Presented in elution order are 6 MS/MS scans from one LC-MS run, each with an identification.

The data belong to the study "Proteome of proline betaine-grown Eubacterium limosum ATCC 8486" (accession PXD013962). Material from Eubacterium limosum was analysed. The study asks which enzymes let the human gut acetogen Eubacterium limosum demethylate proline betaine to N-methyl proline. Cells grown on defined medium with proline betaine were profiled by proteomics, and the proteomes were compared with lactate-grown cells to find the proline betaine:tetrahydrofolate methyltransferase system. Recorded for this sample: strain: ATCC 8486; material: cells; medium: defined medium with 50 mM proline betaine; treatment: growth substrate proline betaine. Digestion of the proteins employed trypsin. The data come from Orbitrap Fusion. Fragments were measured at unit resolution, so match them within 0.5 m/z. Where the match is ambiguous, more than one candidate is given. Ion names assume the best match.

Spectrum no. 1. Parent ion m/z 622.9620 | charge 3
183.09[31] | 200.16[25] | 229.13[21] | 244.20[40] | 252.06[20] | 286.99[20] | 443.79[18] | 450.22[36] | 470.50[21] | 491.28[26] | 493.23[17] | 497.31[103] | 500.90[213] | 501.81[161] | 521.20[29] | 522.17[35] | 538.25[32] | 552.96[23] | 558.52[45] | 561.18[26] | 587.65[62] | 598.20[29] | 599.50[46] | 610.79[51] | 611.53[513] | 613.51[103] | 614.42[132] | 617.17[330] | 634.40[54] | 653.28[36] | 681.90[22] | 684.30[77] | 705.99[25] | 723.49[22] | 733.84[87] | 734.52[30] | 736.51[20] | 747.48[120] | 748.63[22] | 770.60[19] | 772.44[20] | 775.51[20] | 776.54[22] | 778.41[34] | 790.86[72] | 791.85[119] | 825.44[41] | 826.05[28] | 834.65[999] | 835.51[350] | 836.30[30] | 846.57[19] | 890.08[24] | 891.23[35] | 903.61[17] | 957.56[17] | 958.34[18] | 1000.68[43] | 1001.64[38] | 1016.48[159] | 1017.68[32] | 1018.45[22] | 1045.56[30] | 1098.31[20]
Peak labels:
775.51  y6
733.84  y12^2
790.86  y13^2
834.65  y14^2
200.16  b2
286.99  b3
610.79  b11^2
183.09  b2-NH3
617.17  precursor-H2O^3
Sequences that fit:
* AQSDVAYDIEKEEQNK (0.90)

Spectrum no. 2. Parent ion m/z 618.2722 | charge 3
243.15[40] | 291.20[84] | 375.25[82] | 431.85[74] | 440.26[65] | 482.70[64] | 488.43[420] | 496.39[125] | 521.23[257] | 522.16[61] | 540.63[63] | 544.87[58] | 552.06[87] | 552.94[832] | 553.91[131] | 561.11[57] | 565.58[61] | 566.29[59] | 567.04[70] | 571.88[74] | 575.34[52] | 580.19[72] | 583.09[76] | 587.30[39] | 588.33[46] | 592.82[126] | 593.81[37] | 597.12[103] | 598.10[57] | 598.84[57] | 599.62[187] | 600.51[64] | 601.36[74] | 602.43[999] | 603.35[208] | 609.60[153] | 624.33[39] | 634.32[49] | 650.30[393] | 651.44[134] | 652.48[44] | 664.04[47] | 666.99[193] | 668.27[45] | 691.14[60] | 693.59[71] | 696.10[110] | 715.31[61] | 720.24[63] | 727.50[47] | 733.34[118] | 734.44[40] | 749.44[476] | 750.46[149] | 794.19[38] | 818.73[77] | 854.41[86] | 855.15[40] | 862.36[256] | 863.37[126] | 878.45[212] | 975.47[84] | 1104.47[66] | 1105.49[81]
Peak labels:
291.20  y3
650.30  y6
749.44  y7
375.25  y7^2
878.45  y8
496.39  y9^2
733.34  b6
862.36  b7
975.47  b8
488.43  b8^2
1104.47  b9
552.94  b9^2
602.43  b10^2
521.23  y5 or b4
666.99  y12^2 or b11^2
651.44  y6 13C
734.44  b6 13C
750.46  y7 13C
863.37  b7 13C
Sequences that fit:
* M(+15.99)EDEVIEIEVEDDGSK (0.90)

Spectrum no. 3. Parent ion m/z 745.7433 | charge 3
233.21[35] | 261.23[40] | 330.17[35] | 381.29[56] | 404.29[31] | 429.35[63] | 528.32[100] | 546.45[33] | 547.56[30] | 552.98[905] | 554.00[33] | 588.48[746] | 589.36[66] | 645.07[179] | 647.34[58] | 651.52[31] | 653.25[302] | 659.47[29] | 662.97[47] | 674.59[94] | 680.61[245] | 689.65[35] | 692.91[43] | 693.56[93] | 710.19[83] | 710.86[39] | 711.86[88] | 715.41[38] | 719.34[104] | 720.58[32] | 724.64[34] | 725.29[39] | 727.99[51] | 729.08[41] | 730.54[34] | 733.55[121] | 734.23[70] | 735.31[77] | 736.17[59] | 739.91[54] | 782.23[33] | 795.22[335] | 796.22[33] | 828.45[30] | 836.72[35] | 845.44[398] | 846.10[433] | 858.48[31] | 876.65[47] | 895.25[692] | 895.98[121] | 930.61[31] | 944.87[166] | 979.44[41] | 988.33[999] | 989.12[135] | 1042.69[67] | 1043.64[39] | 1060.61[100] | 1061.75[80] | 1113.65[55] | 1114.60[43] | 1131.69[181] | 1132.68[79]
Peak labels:
552.98  y9^2
588.48  y10^2
645.07  y11^2
680.61  y12^2
795.22  y14^2
845.44  y15^2
895.25  y16^2
944.87  y17^2
988.33  y18^2
261.23  b2
546.45  b5
647.34  b6
876.65  b8
1060.61  b10
1131.69  b11
330.17  b3-H2O
528.32  b5-H2O
858.48  b8-H2O
1113.65  b11-H2O
233.21  a2
1114.60  b11-H2O 13C
1132.68  b11 13C
Sequences that fit:
* LFSVVTTQAIAPSLRPYTDR (0.99)
From protein: 4Fe-4S ferredoxin-type domain-containing protein (B2M23_15355, A0AAC9QW22) | Position in protein: 196-215 | Organism: Eubacterium limosum

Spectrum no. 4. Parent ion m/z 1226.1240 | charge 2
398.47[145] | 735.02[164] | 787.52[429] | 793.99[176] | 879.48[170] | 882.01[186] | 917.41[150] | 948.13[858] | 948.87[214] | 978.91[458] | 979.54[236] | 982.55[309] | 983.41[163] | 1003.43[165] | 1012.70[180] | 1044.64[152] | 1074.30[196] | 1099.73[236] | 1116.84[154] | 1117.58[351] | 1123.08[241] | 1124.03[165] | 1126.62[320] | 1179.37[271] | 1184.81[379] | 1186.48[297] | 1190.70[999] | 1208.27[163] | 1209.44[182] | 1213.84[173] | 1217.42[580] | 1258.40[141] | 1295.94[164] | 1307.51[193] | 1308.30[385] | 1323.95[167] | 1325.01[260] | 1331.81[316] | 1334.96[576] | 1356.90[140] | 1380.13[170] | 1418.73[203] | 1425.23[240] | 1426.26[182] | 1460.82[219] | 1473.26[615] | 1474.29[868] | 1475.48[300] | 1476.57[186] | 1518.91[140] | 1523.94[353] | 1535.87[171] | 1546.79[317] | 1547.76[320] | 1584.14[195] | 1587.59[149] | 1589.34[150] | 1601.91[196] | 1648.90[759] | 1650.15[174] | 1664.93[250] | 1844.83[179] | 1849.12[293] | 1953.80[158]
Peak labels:
787.52  y7
1117.58  y10
1331.81  y12
1460.82  y13
1648.90  y15
1849.12  y17
1334.96  b12
1535.87  b14
1664.93  b15
1012.70  y9-H2O
1099.73  y10-H2O
1518.91  b14-NH3
1217.42  precursor-H2O^2
Sequences that fit:
* KPDVYSITSETLSNEPIGITMR (0.90)
From protein: Basic amino acid ABC transporter substrate-binding protein (B2M23_17540, A0AAC9W4E4) | Position in protein: 206-227 | Organism: Eubacterium limosum

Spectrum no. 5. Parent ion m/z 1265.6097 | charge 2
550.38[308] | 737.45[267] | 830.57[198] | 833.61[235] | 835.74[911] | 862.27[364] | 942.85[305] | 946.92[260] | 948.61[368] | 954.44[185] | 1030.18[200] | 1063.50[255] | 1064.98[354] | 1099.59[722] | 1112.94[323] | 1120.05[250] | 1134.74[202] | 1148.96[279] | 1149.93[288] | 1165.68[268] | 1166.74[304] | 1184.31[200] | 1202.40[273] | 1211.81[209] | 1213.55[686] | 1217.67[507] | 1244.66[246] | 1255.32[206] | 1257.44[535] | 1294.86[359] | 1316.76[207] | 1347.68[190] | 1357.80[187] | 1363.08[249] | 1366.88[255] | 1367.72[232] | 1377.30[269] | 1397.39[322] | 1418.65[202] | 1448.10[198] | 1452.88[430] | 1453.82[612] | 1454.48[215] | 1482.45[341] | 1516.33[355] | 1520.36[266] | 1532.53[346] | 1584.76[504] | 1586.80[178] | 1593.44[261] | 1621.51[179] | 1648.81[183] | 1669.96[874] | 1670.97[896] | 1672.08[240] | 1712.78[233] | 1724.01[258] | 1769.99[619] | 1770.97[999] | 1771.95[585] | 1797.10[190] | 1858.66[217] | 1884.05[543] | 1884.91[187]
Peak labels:
550.38  y5
1452.88  y14
1712.78  y16
1769.99  y17
1063.50  y21^2
1148.96  y23^2
1648.81  b17-NH3
1165.68  y11 or b12
1347.68  b14-H2O or y13-H2O
Sequences that fit:
* SFVAGADIGEMSSLTQAEGEAFGKK (0.90)

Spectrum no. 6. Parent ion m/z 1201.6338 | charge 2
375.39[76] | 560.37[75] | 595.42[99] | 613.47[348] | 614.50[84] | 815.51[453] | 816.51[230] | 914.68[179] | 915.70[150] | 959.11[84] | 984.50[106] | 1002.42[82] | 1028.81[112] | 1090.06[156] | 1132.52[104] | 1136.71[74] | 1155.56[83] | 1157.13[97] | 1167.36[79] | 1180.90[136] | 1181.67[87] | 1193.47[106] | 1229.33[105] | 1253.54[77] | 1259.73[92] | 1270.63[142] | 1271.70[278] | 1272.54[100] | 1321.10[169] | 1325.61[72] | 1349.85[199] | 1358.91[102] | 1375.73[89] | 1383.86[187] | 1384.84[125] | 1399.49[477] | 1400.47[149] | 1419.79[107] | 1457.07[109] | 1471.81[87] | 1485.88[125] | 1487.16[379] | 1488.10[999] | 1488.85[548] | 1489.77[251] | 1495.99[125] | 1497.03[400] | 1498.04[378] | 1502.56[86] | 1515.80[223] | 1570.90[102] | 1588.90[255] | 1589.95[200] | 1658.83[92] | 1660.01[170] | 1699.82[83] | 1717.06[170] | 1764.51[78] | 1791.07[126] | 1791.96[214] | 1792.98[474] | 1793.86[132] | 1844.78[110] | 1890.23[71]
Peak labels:
375.39  y3
815.51  y8
914.68  y9
1383.86  y13
1658.83  y16
613.47  b6
1132.52  b11
1375.73  b13
595.42  b6-H2O
1471.81  b14-NH3
1570.90  b15-NH3
614.50  b6 13C
816.51  y8 13C
1384.84  y13 13C
Sequences that fit:
* LLTEGVMGSMIDQIVGAQALIDK (0.90)
From protein: ABC transporter substrate-binding protein (B2M23_13675, A0AAC9QVZ9) | Position in protein: 126-148 | Organism: Eubacterium limosum